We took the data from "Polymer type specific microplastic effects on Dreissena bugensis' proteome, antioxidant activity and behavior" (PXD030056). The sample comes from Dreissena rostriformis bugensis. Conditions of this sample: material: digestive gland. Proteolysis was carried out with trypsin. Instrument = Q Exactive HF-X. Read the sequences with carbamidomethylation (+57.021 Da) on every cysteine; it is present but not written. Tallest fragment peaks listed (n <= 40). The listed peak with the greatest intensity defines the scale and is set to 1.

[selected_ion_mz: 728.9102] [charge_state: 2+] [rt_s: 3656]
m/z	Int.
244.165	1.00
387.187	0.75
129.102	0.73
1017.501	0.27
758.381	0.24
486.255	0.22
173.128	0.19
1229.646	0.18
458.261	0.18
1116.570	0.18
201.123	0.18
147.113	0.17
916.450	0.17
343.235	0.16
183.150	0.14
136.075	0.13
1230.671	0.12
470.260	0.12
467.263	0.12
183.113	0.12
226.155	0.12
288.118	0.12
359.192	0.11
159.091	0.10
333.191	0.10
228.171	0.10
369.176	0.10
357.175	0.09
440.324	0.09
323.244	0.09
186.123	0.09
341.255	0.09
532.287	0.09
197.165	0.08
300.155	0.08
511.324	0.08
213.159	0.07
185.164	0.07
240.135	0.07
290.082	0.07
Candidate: KVIVTGTPEAQWK
Conf.: secure
Modifications: none | Formula: C67H109N17O19 | Theoretical neutral mass: 1455.8086 Da | Precursor error: -1.9 ppm | Intensity explained: 39% | Bond coverage: 8 of 12 | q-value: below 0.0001 | Source protein: K Homology domain-containing protein (DPMN_062234, A0A9D4HHY5) | Residues: 144-156 | Measured neutral mass: 1455.806 Da
Annotation: y1 (147.113), y2 (333.191), y4 (532.287), y6 (758.381), y8 (916.450), y9 (1017.501), y10 (1116.570), y11 (1229.646), b2 (228.171), b3 (341.255), b4 (440.324), y1-H2O (129.102), b3-H2O (323.244), int TGTP (357.175), int VTGT (359.192), imm(W) (159.091)